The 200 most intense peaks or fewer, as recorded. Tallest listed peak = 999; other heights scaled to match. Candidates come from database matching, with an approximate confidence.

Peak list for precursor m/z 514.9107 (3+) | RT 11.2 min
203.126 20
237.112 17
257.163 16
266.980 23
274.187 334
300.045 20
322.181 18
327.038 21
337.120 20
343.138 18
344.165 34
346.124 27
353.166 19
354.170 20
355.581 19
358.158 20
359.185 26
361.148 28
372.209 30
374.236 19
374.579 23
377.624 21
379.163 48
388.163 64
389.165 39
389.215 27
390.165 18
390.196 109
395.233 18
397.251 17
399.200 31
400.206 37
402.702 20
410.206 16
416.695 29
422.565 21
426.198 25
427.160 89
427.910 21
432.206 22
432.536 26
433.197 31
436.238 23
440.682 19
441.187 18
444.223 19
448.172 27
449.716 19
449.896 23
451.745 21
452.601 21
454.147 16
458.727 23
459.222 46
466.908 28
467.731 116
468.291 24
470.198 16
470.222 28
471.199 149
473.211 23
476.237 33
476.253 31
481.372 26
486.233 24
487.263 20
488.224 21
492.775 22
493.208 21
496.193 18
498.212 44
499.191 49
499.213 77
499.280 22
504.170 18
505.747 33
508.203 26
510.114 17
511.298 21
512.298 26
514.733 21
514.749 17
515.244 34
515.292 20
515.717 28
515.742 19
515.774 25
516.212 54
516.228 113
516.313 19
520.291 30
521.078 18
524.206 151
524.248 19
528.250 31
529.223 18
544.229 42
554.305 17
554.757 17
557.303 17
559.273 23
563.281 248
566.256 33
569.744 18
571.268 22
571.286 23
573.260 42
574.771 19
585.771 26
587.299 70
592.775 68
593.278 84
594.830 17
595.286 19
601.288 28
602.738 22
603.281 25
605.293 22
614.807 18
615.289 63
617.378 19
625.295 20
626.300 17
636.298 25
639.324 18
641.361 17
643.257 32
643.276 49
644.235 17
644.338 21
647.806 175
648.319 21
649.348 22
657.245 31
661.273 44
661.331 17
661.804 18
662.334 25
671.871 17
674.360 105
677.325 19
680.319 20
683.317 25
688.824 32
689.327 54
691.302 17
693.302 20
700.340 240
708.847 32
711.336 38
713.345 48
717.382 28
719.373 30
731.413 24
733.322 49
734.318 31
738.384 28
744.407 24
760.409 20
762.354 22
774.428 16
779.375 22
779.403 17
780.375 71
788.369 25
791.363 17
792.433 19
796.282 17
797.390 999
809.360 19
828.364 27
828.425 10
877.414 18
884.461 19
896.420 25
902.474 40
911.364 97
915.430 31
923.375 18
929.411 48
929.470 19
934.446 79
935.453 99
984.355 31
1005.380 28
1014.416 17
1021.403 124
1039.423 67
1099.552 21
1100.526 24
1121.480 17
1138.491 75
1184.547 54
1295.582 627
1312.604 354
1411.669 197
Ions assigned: 274.187 is y2 +VR, 389.215 is y3 +D, 476.253 is y4 +S, 563.281 is y5 +S, 700.340 is y6 +H, 797.390 is y7 +P, 399.200 is y7(2+), 934.446 is y8 +H, 467.731 is y8(2+), 1184.547 is y10 +SY, 592.775 is y10(2+), 1312.604 is y11 +Q, 1411.669 is y12 +V, 257.163 is y2-NH3, 459.222 is y4-NH3, 683.317 is y6-NH3, 779.375 is y7-H2O, 780.375 is y7-NH3, 390.196 is y7-H2O(2+), 458.727 is y8-H2O(2+), 1295.582 is y11-NH3, 647.806 is y11-H2O(2+), 203.126 is a2, 379.163 is internal QSY, 388.163 is internal SYH, 389.165 is internal SSDV, 427.160 is internal HSSD, 390.165 is internal SSDV 13C, 593.278 is y10(2+) 13C
Suggested sequence: MVQSYHPHSSDVR
Confidence in the match: secure, 99%
Alternative assignments: n/a
Calculated mass: 1541.7045 Da | Error: +3.7 ppm | Bonds covered: 10 of 12 | Species: Homo sapiens

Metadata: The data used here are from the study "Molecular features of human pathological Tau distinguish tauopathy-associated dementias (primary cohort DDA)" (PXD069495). The sample is from Homo sapiens. Recorded for this sample: material: cerebral cortex; clinical group: chronic traumatic encephalopathy; extract: sarkosyl-insoluble fraction. Protease for the digest: trypsin. Recorded on timsTOF Pro.